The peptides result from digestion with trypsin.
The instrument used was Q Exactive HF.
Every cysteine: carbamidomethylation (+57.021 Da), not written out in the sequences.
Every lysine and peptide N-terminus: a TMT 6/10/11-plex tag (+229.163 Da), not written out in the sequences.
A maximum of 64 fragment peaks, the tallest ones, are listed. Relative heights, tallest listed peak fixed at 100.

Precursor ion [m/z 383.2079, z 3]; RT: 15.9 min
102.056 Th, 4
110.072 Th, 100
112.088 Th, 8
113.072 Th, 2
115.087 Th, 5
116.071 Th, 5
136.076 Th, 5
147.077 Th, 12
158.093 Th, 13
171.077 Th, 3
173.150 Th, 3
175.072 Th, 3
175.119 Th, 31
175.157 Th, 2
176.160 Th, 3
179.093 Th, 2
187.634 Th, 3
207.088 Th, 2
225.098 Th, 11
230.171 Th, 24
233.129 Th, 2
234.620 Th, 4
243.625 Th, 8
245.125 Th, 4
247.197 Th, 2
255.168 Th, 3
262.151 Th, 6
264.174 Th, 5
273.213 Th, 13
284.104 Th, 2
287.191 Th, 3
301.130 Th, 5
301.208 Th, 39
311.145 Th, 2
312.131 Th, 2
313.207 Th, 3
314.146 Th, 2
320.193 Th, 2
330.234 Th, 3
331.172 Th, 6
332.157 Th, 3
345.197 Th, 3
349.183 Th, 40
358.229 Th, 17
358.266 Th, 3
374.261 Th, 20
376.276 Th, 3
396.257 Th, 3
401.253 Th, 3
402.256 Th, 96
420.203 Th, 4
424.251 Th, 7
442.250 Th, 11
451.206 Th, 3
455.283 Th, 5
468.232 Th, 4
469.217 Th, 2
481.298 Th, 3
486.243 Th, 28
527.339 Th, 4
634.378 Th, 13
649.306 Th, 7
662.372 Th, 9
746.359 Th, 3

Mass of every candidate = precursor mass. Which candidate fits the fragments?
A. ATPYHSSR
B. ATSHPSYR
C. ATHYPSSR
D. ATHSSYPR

A, peptide ATPYHSSR. Ion types: b and y; matched: 10 for A, 4 for B, 6 for C and 4 for D.

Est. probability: 99%
Peak annotations: {"imm H": 110.07, "imm R-NH3": 112.09, "imm Y": 136.08, "int(SS-CO)": 147.08, "y1-NH3": 158.09, "int(SS)": 175.07, "y1": 175.12, "int(HS-H2O)": 207.09, "int(HS)": 225.10, "tag ion": 230.17, "y4-H2O++": 234.62, "y4++": 243.63, "y2-NH3": 245.13, "y2": 262.15, "a1": 273.21, "int(YH)": 301.13, "b1": 301.21, "int(HSS)": 312.13, "y3-H2O": 331.17, "y3-NH3": 332.16, "y3": 349.18, "a2": 374.26, "b2": 402.26, "y4-H2O": 468.23, "y4-NH3": 469.22, "b3-H2O": 481.30, "y4": 486.24, "a4": 634.38, "y5": 649.31, "b4": 662.37, "y6": 746.36}